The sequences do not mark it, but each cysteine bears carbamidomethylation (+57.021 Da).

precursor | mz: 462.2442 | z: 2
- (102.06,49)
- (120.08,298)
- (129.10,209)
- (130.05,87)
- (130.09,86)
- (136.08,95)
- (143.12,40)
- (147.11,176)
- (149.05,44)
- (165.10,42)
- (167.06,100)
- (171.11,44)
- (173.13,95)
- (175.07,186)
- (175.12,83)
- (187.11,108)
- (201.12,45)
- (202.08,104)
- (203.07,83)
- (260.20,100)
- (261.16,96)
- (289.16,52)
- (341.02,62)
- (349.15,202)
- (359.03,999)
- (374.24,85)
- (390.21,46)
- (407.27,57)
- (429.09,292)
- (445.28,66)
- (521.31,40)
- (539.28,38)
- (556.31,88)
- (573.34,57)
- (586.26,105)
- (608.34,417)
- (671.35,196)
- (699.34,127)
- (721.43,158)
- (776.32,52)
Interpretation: DSISNFIK, 99%
Modified residues: none | Formula: C41H66N10O14 | Precursor error: -2.3 ppm | Explained intensity: 40% | Backbone bonds with an ion: 6 of 7 | Source protein: Uncharacterized protein (Tb07.26A24.470, Q57X86) | Residues: 220-227 | Taxon: Trypanosoma brucei | Observed mass: 922.474 Da | Stretches of unproven order: D1-S2
Fragment annotation: Imm-F at 120.08; y1-H2O at 129.10; y1-NH3 at 130.09; y1 at 147.11; a2 at 175.07; b2 at 203.07; y2 at 260.20; y4++ at 261.16; int SNF at 349.15; y3 at 407.27; y4 at 521.31; y5 at 608.34; y6 at 721.43

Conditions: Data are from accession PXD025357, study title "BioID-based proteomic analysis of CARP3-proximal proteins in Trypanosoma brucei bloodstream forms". The sample material stems from Trypanosoma brucei. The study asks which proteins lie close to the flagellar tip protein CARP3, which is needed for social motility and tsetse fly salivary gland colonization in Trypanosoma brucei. Sample details: material: cells; time: bloodstream form. Digestion of the proteins employed trypsin. Mass spectrometer: Q Exactive. Fragments with a clear isotope pattern were recalculated as singly charged ions.